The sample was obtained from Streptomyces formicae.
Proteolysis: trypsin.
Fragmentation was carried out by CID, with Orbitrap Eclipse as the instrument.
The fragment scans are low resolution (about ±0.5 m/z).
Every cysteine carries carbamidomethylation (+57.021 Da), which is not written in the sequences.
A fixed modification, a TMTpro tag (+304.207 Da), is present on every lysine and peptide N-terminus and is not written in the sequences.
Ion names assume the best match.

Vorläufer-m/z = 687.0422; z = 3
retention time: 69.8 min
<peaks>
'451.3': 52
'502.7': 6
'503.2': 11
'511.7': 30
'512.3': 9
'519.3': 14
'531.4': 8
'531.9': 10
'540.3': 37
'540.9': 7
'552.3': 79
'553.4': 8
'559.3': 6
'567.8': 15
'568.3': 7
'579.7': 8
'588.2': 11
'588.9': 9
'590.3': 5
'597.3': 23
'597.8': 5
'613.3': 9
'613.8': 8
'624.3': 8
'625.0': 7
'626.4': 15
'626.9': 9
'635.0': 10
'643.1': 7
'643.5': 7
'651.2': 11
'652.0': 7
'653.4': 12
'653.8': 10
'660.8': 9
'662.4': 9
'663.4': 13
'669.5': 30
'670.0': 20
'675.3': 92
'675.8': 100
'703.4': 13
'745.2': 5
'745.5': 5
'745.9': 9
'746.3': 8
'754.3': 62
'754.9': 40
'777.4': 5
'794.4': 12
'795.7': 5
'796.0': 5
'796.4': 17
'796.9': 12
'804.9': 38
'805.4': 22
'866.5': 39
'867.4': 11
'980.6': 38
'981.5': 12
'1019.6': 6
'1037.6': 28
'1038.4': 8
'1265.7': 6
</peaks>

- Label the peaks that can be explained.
  451.3,y1+
502.7,y6-H2O++
511.7,y6++
519.3,b7++
531.4,y7-H2O++
540.3,y7++
552.3,y2+
553.4,y2+ M+1
567.8,b8++
590.3,b3+
597.3,y8++
624.3,b9-H2O++
662.4,y3-H2O+
663.4,y3-NH3+
670.0,y9-H2O++
703.4,b4+
745.5,b11-H2O++
754.3,b11++
777.4,y4-NH3+
794.4,y4+
796.0,b12-H2O++
804.9,b12++
866.5,b5+
867.4,b5+ M+1
980.6,b6+
981.5,b6+ M+1
1019.6,b7-H2O+
1037.6,b7+
1038.4,b7+ M+1
1265.7,b9+

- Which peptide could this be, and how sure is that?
  VADLYNGPMNQTK 99%

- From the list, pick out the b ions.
  b3, b4, b5, b6, b7, b8, b9, b11 and b12.

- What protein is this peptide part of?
  cAMP-binding proteins-catabolite gene activator and regulatory subunit of cAMP-dependent protein kinase (KY5_0683, A0A291Q1T7), residues 270 to 282.

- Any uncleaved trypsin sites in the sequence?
  Missed cleavages: none.